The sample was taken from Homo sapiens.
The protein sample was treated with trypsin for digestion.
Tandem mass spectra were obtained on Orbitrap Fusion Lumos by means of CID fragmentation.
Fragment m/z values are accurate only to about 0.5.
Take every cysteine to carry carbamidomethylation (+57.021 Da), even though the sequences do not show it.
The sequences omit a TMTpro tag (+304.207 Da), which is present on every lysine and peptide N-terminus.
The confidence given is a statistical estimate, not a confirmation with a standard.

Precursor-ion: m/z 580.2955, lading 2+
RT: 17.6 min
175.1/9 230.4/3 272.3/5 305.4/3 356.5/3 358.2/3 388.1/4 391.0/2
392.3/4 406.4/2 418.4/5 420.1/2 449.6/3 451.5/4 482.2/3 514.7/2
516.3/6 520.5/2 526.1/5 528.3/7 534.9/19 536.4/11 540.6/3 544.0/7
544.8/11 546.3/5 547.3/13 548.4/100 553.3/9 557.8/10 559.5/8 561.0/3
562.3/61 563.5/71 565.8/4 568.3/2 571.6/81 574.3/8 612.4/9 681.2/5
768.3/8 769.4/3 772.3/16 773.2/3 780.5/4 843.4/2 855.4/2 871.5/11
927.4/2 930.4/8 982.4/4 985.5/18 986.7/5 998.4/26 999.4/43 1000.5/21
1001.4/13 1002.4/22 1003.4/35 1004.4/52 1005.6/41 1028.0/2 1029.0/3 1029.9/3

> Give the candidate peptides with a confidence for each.
SGYCVNR
Match probability: 98%

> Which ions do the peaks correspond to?
mz,ion
548.4,y4
571.6,parent-H2O^2
985.5,b6
772.3,b4
871.5,b5
175.1,y1
612.4,b3
768.3,y6
986.7,b6 iso1
392.3,b1
388.1,y3
773.2,b4 iso1
769.4,y6 iso1

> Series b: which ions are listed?
b1, b3, b4, b5 and b6.

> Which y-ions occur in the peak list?
y1, y3, y4 and y6.

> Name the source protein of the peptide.
Snurportin-1 (SNUPN, O95149), residues 145 to 151.